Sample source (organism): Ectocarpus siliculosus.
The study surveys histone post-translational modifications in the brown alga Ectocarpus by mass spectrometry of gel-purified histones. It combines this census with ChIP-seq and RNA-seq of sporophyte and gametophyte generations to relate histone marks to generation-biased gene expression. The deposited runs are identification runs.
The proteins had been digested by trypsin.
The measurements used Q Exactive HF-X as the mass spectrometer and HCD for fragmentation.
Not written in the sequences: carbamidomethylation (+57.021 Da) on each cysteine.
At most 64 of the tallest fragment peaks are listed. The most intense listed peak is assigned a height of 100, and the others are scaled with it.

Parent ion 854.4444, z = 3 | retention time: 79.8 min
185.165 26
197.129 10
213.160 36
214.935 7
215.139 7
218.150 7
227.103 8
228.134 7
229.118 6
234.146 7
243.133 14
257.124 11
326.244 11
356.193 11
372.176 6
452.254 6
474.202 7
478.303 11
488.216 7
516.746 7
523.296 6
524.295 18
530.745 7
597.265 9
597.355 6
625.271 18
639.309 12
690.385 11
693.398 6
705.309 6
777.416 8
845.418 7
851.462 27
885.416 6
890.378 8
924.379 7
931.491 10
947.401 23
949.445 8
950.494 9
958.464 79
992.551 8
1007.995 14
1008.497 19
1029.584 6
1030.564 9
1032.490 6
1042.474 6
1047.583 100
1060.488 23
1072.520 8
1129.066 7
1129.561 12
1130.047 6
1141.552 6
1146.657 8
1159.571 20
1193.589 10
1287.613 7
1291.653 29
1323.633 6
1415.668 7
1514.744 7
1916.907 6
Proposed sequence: EHSFFGGQGIVGAQVPVGTGLAFASK
Chance of being right: 99%
Modifications: none
Theoretical neutral mass: 2560.3074 Da
Error: +1.5 ppm
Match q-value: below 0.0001
Taxon: Ectocarpus siliculosus
Neutral mass: 2560.311 Da
Order not shown by the fragments: E1-G6, G7-Q8, G12-A13, P16-V17, G18-T19, G20-L21, S25-K26
Fragment assignments:
| m/z | ion |
|---|---|
| 197.129 | int VP |
| 228.134 | int QV |
| 234.146 | y2 |
| 257.124 | int GAQ |
| 356.193 | int GQGI |
| 452.254 | y4 |
| 474.202 | b9++ |
| 523.296 | y5 |
| 524.295 | y11++ |
| 530.745 | b10++ |
| 693.398 | y7 |
| 705.309 | b6 |
| 777.416 | y8-NH3 |
| 851.462 | y9 |
| 890.378 | b8 |
| 947.401 | b9 |
| 1029.584 | y11-H2O |
| 1030.564 | y11-NH3 |
| 1032.490 | a10 |
| 1042.474 | b10-H2O |
| 1047.583 | y11 |
| 1060.488 | b10 |
| 1129.066 | b23++ |
| 1129.561 | b23++ M+1 |
| 1141.552 | b11-H2O |
| 1146.657 | y12 |
| 1159.571 | b11 |
| 1287.613 | b13 |
| 1415.668 | b14 |
| 1514.744 | b15 |
Apparently also in the isolation window: VLIAAEYNGVELEVPEFNHPSDSKSPDFLAK/4 at m/z 854.68, with b2 213.160, y2 218.150, b3 326.244, y4 478.303, y6 690.385, b9 931.491, y12 1291.653